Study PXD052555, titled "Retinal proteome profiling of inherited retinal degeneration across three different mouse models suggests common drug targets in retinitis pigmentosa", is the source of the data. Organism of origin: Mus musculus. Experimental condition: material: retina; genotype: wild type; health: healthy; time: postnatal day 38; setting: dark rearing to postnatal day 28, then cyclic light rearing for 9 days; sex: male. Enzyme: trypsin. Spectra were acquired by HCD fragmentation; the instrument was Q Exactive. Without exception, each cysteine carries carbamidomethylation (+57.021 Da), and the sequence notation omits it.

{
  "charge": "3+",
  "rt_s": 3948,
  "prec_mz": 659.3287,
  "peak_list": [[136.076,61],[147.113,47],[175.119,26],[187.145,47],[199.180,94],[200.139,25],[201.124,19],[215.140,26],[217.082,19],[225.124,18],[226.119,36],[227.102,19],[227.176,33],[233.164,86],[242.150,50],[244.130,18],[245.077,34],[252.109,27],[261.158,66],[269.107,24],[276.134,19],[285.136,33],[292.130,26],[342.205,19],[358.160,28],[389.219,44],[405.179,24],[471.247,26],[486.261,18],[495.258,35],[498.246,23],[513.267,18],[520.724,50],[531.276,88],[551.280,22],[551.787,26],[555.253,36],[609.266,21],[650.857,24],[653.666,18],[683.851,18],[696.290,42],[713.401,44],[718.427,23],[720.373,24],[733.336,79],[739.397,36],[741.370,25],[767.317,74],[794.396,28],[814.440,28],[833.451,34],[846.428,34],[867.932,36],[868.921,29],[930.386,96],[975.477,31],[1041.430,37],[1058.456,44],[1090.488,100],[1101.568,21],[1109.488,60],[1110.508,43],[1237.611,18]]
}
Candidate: LQFHNVKPECLDAYNK
Estimated probability: 99%
PTMs: only the fixed ones
Calculated mass: 1974.9622 Da
Backbone bonds with an ion: 8 of 15
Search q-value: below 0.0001
Protein match: Protein NipSnap homolog 2 (Nipsnap2, O55126)
Residues: 71-86
Organism: Mus musculus
Annotated peaks: 136.076 = Imm-Y | 147.113 = y1 | 225.124 = b2-NH3 | 242.150 = b2 | 244.130 = y2-NH3 | 261.158 = y2 | 389.219 = b3 | 495.258 = y4 | 498.246 = internal FHNV | 555.253 = y9(2+) | 653.666 = parent-NH3(3+) | 683.851 = b11(2+) | 739.397 = b6 | 741.370 = b12(2+) | 794.396 = y13(2+) | 867.932 = y14(2+) | 1109.488 = y9 | 1237.611 = y10
Likely interfering peptide: LLDELSDPEASK [z=2] - 227.176 = b2 | 342.205 = b3 | 471.247 = b4 | 531.276 = y5 | 733.336 = y7 | 846.428 = y8 | 1090.488 = y10